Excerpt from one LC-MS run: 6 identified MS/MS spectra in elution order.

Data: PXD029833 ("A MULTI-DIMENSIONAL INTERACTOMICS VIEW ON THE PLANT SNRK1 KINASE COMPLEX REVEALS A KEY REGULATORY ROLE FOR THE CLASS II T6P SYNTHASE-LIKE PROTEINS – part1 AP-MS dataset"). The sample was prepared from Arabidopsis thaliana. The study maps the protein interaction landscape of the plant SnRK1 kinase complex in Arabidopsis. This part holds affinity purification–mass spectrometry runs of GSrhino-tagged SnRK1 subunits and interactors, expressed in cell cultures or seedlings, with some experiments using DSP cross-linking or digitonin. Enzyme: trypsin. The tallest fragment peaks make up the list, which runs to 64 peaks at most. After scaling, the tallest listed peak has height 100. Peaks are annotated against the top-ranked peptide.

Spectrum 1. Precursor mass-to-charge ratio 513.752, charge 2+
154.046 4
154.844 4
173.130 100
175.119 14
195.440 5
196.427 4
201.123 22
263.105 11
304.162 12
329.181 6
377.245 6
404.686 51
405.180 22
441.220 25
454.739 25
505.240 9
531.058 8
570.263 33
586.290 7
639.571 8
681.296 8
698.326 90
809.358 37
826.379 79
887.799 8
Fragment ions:
- y1 +R, 175.119
- y2 +E, 304.162
- y3 +H, 441.220
- y4 +E, 570.263
- y5 +Q, 698.326
- y6 +Q, 826.379
- b2 +SL, 201.123
- b3 +Q, 329.181
- y5-NH3, 681.296
- y6-NH3, 809.358
- y6-H2O++, 404.686
- y6-NH3++, 405.180
- a2, 173.130
- precursor-NH3++, 505.240
Possible peptides:
#1 SLQQEHER, 99%
Backbone bonds with an ion: 6 of 7
Order not shown by the fragments: S1-L2

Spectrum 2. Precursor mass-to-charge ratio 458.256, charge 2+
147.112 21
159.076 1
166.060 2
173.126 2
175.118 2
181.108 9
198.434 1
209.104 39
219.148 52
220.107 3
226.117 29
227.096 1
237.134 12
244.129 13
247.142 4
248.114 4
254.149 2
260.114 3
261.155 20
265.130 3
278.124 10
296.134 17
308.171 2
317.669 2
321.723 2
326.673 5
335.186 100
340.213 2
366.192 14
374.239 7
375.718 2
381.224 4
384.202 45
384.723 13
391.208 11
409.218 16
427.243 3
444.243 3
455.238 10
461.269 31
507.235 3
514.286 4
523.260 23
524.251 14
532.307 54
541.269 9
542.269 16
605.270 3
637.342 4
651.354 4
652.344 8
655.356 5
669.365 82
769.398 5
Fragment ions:
- y1 +K, 147.112
- y2 +N, 261.155
- y3 +L, 374.239
- y4 +S, 461.269
- y5 +A, 532.307
- y6 +H, 669.365
- y6++, 335.186
- y7++ +V, 384.723
- b2 +FV, 247.142
- b3 +H, 384.202
- b4 +A, 455.238
- b5 +S, 542.269
- b6 +L, 655.356
- b7 +N, 769.398
- y2-NH3, 244.129
- y4-NH3, 444.243
- y6-H2O, 651.354
- y6-NH3, 652.344
- y6-NH3++, 326.673
- y7-H2O++, 375.718
- b3-H2O, 366.192
- b6-H2O, 637.342
- a2, 219.148
- a4, 427.243
- internal AS, 159.076
- internal HA-CO, 181.108
- internal HA, 209.104
- internal VH, 237.134
- internal HAS-H2O, 278.124
- internal HAS, 296.134
- internal VHA, 308.171
- internal HASL, 409.218
Possible peptides:
#1 FVHASLNK, 99%
Backbone bonds with an ion: 7 of 7
Order not shown by the fragments: none

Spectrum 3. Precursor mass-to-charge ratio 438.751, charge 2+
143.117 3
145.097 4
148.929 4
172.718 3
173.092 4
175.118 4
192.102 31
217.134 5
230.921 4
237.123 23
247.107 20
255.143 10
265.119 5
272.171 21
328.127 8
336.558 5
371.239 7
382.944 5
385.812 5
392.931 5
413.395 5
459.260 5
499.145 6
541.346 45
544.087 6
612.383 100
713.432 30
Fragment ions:
- y1 +R, 175.118
- y2 +P, 272.171
- y3 +V, 371.239
- y5 +GI, 541.346
- y6 +A, 612.383
- y7 +T, 713.432
- b2 +YT, 265.119
- y2-NH3, 255.143
- b2-H2O, 247.107
- a2, 237.123
- internal TA-CO, 145.097
- internal TA, 173.092
Possible peptides:
#1 YTAGIVPR, 99%
Backbone bonds with an ion: 6 of 7
Order not shown by the fragments: G4-I5

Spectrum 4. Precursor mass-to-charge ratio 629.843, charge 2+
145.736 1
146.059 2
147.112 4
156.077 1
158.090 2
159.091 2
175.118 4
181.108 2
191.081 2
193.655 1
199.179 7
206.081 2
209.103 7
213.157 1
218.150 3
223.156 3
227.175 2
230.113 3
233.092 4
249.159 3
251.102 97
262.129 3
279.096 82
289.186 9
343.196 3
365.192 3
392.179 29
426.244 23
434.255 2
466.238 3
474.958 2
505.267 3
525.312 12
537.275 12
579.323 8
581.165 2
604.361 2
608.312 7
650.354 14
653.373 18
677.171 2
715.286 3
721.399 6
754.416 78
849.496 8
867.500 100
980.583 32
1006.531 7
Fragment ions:
- y1 +K, 147.112
- y2 +A, 218.150
- y3 +A, 289.186
- y4 +H, 426.244
- y5 +V, 525.312
- y6 +Q, 653.373
- y7 +T, 754.416
- y8 +L, 867.500
- y8++, 434.255
- y9 +I, 980.583
- b2 +DY, 279.096
- b3 +I, 392.179
- b4 +L, 505.267
- y8-H2O, 849.496
- a2, 251.102
- internal HA-CO, 181.108
- internal IL-CO, 199.179
- internal HA, 209.103
- internal IL, 227.175
- internal TQ, 230.113
- internal LTQ, 343.196
- internal QVH, 365.192
- internal TQVH, 466.238
Possible peptides:
#1 DYILTQVHAAK, 99%
Backbone bonds with an ion: 9 of 10
Order not shown by the fragments: D1-Y2

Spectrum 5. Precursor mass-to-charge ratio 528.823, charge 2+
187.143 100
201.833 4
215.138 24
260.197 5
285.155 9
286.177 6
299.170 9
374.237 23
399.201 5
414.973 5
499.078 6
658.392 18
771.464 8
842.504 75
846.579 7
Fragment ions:
- y2 +LK, 260.197
- y3 +N, 374.237
- y6 +NAV, 658.392
- y7 +L, 771.464
- y8 +A, 842.504
- b2 +TI, 215.138
- b3 +A, 286.177
- a2, 187.143
- internal NAV, 285.155
- internal ALN, 299.170
Possible peptides:
#1 TIALNAVNLK, 99%
Backbone bonds with an ion: 5 of 9
Order not shown by the fragments: T1-I2, N5-V7, L9-K10

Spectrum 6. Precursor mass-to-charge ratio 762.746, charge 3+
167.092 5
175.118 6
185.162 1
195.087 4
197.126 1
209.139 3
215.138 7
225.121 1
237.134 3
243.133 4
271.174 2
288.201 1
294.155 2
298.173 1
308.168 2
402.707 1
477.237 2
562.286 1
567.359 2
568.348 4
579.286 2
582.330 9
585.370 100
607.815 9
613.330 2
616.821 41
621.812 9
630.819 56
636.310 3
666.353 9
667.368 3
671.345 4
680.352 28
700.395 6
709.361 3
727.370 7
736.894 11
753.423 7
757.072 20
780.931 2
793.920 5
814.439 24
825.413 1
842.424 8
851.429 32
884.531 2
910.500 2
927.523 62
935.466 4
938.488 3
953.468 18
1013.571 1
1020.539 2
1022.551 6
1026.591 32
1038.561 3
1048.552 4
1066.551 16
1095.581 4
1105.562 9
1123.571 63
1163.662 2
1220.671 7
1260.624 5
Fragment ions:
- y1 +R, 175.118
- y2 +L, 288.201
- y5 +PSI, 585.370
- y6 +D, 700.395
- y7 +N, 814.439
- y8 +L, 927.523
- y9 +V, 1026.591
- y10++ +H, 582.330
- y11 +G, 1220.671
- y18++, 1022.551
- b2 +EL, 243.133
- b5 +VDR, 613.330
- b6 +N, 727.370
- b8 +PE, 953.468
- b8++, 477.237
- b9 +L, 1066.551
- b10 +G, 1123.571
- b10++, 562.286
- b11 +H, 1260.624
- b11++, 630.819
- b12++ +V, 680.352
- b13++ +L, 736.894
- b14++ +N, 793.920
- b15++ +D, 851.429
- y2-NH3, 271.174
- y5-H2O, 567.359
- y5-NH3, 568.348
- y8-NH3, 910.500
- b2-H2O, 225.121
- b6-H2O, 709.361
- b10-H2O, 1105.562
- b11-H2O++, 621.812
- b12-H2O++, 671.345
- b15-H2O++, 842.424
- a2, 215.138
- a9, 1038.561
- a10, 1095.581
- precursor-NH3+++, 757.072
- internal GH-CO, 167.092
- internal GH, 195.087
- internal HV-CO, 209.139
- internal HV, 237.134
- internal GHV, 294.155
- internal PSI, 298.173
Possible peptides:
#1 ELVDRNPELGHVLNDPSILR, 99%
Backbone bonds with an ion: 13 of 19
Order not shown by the fragments: E1-L2, V3-R5, P7-E8, P16-I18